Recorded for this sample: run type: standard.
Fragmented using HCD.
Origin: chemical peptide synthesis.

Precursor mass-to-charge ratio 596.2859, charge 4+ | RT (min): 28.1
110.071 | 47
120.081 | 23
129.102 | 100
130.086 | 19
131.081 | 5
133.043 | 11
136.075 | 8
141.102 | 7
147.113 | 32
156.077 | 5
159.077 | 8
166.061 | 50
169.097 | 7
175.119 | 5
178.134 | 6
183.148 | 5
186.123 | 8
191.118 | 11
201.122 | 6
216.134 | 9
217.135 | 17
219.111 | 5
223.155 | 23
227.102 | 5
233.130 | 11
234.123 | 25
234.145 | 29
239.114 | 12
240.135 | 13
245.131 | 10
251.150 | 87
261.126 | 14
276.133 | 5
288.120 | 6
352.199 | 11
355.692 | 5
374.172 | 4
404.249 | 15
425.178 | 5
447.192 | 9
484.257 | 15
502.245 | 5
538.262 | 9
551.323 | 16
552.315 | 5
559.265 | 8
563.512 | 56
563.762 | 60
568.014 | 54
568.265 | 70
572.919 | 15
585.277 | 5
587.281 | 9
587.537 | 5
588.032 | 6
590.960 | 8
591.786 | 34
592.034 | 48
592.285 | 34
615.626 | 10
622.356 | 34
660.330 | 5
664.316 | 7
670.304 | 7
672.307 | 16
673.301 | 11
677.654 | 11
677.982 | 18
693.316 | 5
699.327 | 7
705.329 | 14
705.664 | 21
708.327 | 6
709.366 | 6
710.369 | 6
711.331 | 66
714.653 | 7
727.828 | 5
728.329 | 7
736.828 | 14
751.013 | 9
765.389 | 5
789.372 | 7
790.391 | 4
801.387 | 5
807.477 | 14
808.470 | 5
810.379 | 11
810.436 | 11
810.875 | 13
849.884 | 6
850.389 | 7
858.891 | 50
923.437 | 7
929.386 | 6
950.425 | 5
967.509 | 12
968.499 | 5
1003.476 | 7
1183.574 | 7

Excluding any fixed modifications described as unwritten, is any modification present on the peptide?
Yes, the peptide has carbamidomethylation on C10 and carbamidomethylation on C13.

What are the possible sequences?
* IHTGEKPFEC(cam)SEC(cam)GKAFGLSK (0.99)

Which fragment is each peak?
110.071 imm(H) | 120.081 imm(F) | 129.102 y1-H2O | 130.086 y1-NH3 | 131.081 int. TG-CO | 133.043 imm(C(cam)) | 147.113 y1 | 159.077 int. TG | 186.123 int. GK | 191.118 int. AF-CO | 201.122 int. LS | 216.134 y2-H2O | 217.135 int. PF-CO | 219.111 int. AF | 223.155 a2 | 234.145 y2 | 239.114 int. HT | 245.131 int. PF | 251.150 b2 | 276.133 int. AFG | 288.120 int. TGE | 352.199 b3 | 374.172 int. PFE | 404.249 y4 | 425.178 int. HTGE | 484.257 y9(2+) | 538.262 b5 | 551.323 y5 | 568.014 y20(4+) | 568.265 y20(4+) 13C | 572.919 y15(3+) | 591.786 p-H2O(4+) | 592.034 p-NH3(4+) | 592.285 y11(2+) | 615.626 y16(3+) | 622.356 y6 | 672.307 y12(2+) | 677.654 y18(3+) | 677.982 y18(3+) 13C | 708.327 b12(2+) | 711.331 y19(3+) | 727.828 y13-H2O(2+) | 728.329 y13-NH3(2+) | 736.828 y13(2+) | 807.477 y8 | 810.379 y14(2+) | 810.875 y14(2+) 13C | 849.884 y15-H2O(2+) | 850.389 y15-NH3(2+) | 858.891 y15(2+) | 967.509 y9 | 1183.574 y11